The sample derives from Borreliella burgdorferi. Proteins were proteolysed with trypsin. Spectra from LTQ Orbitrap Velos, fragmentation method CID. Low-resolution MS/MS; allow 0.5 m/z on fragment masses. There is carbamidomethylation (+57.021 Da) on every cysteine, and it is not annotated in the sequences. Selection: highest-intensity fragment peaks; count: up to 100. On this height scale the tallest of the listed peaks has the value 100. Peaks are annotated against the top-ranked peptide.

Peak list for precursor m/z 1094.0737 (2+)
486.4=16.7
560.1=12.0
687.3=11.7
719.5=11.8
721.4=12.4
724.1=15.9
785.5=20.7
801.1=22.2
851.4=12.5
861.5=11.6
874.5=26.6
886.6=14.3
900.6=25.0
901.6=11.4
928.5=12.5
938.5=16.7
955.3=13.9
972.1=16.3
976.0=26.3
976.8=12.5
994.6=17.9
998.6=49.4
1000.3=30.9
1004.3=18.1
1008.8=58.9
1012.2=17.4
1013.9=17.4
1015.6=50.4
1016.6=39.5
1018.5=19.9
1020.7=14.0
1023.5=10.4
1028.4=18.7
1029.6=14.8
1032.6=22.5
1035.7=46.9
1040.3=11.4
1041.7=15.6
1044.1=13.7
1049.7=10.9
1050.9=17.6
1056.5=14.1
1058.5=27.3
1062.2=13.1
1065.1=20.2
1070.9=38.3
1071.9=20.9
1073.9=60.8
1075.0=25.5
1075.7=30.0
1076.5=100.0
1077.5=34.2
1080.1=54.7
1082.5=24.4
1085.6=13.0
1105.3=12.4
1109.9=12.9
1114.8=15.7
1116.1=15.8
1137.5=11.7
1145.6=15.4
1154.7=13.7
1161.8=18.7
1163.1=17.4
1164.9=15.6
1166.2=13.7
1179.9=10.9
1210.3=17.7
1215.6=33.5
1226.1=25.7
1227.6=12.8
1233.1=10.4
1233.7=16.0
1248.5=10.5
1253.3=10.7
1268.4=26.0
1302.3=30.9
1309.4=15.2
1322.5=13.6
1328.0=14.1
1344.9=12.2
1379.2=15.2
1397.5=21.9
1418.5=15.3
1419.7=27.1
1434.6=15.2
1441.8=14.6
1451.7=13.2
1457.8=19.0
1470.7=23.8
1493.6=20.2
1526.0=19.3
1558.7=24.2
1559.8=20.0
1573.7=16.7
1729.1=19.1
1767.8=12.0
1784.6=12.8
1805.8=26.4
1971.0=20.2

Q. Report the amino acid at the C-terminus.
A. K, lysine.

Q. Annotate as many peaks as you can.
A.
| m/z | ion |
|---|---|
| 886.6 | y(8) |
| 1015.6 | y(9) +E |
| 1215.6 | y(11) +TV |
| 1457.8 | y(13) +LE |
| 1558.7 | y(14) +T |
| 1729.1 | y(16) +GL |
| 1971.0 | y(18) +EL |
| 1016.6 | y(9) isotope |
| 1559.8 | y(14) isotope |

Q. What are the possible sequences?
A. SEELGLTLETVEIEQLGQAK 99%

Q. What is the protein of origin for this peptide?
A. Chaperonin GroEL (groEL, P0C923), residues 301 to 320.

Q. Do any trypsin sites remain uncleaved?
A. Missed cleavages: none.

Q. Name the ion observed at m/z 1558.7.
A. At m/z 1558.7: y(14), corresponding to the last 14 residues (TLETVEIEQLGQAK), charge 1+.

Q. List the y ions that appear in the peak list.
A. y8, y9, y11, y13, y14, y16 and y18.